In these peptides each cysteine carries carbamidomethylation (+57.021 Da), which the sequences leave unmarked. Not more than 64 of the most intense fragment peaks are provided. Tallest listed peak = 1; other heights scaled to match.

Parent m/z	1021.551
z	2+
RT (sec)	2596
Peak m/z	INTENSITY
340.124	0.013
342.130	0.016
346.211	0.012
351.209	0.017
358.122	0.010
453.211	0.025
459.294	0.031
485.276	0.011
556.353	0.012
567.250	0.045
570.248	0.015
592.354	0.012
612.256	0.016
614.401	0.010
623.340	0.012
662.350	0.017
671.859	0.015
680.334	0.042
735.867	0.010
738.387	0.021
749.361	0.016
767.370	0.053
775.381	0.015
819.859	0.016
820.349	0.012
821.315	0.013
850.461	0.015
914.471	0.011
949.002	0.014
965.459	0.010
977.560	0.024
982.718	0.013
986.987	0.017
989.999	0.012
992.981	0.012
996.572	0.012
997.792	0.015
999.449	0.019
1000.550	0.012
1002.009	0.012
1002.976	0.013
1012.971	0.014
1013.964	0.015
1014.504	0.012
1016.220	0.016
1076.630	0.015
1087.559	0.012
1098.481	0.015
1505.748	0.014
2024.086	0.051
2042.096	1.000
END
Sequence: SHDLNLSQAVYLEIIQAK
Confidence in the match: 99%
Modifications: none
Formula: C91H148N24O29
Monoisotopic mass: 2041.0844 Da
Share of listed intensity explained: 70%
Bond coverage: 10 of 17
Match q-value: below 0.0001
Organism: Caulobacter vibrioides
Stretches of unproven order: S1-D3, Q8-A9, Y11-E13, Q16-K18
Peak assignments: precursor = 2042.096; b7 = 767.370; b5 = 567.250; b6 = 680.334; y4 = 459.294; b4 = 453.211; y8 = 977.560; b12-H2O++ = 662.350; b7-H2O = 749.361; y9 = 1076.630; b3 = 340.124; y3 = 346.211; b13++ = 735.867

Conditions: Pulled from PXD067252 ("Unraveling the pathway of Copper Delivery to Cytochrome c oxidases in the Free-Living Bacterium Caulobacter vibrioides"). The sample was prepared from Caulobacter vibrioides NA1000. Experimental condition: strain: NA1000; material: whole cells. The digestion used trypsin. Run on timsTOF Pro.